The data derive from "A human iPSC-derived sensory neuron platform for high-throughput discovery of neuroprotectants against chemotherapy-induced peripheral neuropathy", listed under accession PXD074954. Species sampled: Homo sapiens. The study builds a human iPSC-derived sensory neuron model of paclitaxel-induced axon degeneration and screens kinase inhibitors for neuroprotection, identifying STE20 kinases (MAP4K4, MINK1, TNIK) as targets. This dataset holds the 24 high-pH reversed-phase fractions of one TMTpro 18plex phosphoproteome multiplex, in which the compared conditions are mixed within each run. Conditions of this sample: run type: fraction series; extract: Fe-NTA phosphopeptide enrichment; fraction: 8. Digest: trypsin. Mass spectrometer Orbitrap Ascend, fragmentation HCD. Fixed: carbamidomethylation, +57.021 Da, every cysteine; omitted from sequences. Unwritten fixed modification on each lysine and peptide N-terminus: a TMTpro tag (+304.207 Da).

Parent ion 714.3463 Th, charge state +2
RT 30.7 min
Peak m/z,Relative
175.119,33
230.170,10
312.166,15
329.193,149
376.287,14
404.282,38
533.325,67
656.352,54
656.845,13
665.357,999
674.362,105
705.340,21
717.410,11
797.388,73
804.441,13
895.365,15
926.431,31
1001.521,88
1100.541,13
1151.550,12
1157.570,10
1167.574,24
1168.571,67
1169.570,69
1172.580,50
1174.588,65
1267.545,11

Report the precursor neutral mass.
1426.678 Da, i.e. (m/z − 1.00728) × 2.

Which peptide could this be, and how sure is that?
1. VEPSSQS[+79.9663]PGR	high, 99%

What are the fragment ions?
m/z 665.357: p-H3PO4++
m/z 329.193: y3
m/z 1001.521: b7-H3PO4
m/z 797.388: y8-H3PO4
m/z 533.325: b2
m/z 404.282: b1
m/z 175.119: y1
m/z 926.431: y9-H3PO4
m/z 705.340: p-H2O++
m/z 895.365: y8
m/z 312.166: y3-NH3
m/z 376.287: a1
m/z 804.441: b5
m/z 717.410: b4

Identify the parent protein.
ELKS/Rab6-interacting/CAST family member 1 (ERC1, Q8IUD2), residues 11 to 20.

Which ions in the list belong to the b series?
b1, b2, b4 and b5.